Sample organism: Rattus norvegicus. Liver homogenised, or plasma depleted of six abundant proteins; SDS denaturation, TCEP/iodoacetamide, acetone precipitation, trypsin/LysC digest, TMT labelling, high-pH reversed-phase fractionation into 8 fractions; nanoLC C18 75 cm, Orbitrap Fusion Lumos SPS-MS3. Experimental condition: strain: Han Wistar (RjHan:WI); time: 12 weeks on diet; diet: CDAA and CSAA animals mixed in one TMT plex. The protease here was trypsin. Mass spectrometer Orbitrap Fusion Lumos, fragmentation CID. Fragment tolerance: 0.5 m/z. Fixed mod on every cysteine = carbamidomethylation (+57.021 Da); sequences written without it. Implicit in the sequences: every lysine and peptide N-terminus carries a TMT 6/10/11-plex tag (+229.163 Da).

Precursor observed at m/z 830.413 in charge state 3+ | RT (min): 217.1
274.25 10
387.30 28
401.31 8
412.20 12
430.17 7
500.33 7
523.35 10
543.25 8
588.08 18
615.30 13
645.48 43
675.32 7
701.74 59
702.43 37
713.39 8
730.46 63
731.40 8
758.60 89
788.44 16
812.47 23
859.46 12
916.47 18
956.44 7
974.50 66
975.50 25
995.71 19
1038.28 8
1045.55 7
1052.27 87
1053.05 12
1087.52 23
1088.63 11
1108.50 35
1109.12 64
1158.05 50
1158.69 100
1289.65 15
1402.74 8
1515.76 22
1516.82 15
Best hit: AQDMLQEEDLIDEDDILVR
P(correct): 99%
Elemental formula: C102[13C]4H174N25[15N]O40S
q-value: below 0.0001
Observed mass: 2488.217 Da
Explained peaks: 758.60: b11(2+), 1052.27: b16(2+), 974.50: y8, 730.46: y6, 701.74: b10(2+), 1158.05: b18(2+), 645.48: b9(2+), 1108.50: b17(2+), 387.30: y3, 975.50: y8 isotope, 1087.52: y9, 1515.76: b11, 995.71: b15(2+), 588.08: b8(2+), 916.47: b6, 788.44: b5, 1289.65: b9, 1516.82: b11 isotope, 615.30: y5, 859.46: y7, 412.20: b2-NH3, 1088.63: y9 isotope, 523.35: b7(2+), 274.25: y2, 1402.74: b10, 713.39: y6-NH3, 401.31: a2, 731.40: y6 isotope, 430.17: y7(2+), 675.32: b4, 500.33: y4, 956.44: y8-H2O, 1045.55: b7